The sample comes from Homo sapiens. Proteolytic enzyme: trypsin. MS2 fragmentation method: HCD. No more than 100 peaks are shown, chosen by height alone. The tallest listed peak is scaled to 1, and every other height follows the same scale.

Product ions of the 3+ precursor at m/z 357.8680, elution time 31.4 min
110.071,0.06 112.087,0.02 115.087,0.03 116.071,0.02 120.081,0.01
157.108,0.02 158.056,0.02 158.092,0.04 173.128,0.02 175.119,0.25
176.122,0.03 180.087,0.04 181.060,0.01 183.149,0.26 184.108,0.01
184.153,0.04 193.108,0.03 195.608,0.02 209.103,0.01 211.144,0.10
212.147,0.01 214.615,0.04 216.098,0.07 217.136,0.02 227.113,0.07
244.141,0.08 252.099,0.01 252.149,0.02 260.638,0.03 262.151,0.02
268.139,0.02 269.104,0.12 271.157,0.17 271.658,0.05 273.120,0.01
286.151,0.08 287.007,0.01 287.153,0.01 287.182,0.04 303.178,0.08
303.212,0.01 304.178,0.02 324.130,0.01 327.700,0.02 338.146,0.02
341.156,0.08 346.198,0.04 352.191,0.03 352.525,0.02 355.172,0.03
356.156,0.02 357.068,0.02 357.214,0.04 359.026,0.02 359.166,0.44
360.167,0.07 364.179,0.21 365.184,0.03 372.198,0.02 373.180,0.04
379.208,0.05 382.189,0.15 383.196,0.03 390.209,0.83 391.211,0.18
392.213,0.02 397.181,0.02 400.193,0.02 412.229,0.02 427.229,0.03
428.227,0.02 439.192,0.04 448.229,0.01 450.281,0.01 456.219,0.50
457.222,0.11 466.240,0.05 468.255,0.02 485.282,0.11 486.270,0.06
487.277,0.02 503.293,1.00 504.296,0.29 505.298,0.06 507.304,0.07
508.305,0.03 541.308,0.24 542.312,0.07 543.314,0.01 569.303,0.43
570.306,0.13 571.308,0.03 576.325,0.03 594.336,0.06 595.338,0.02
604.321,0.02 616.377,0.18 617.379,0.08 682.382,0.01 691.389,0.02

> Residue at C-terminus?
Arginine (R)

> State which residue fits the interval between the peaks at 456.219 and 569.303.
The spacing comes out at 113.084. That corresponds to leucine or isoleucine (L/I), residue mass 113.084.

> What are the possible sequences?
SRDPLLSQR [confident]

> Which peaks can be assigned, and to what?
175.119: y1 +R, 303.178: y2 +Q, 390.209: y3 +S, 195.608: y3(2+), 503.293: y4 +L, 252.149: y4(2+), 616.377: y5 +L, 244.141: b2 +SR, 180.087: b3(2+) +D, 456.219: b4 +P, 569.303: b5 +L, 682.382: b6 +L, 157.108: y1-H2O, 158.092: y1-NH3, 286.151: y2-NH3, 372.198: y3-H2O, 373.180: y3-NH3, 485.282: y4-H2O, 486.270: y4-NH3, 227.113: b2-NH3, 341.156: b3-H2O, 439.192: b4-NH3, 428.227: a4, 541.308: a5, 352.191: parent-NH3(3+), 183.149: internal PL-CO, 211.144: internal PL, 216.098: internal SQ, 112.087: R-NH3 immonium, 176.122: y1 isotope, 184.153: internal PL-CO isotope, 212.147: internal PL isotope, 287.153: y2-NH3 isotope, 304.178: y2 isotope, 352.525: parent-NH3(3+) isotope, 391.211: y3 isotope, 392.213: y3 2nd isotope, 457.222: b4 isotope, 487.277: y4-NH3 isotope, 504.296: y4 isotope, 505.298: y4 2nd isotope, 542.312: a5 isotope, 543.314: a5 2nd isotope, 570.306: b5 isotope, 571.308: b5 2nd isotope, 617.379: y5 isotope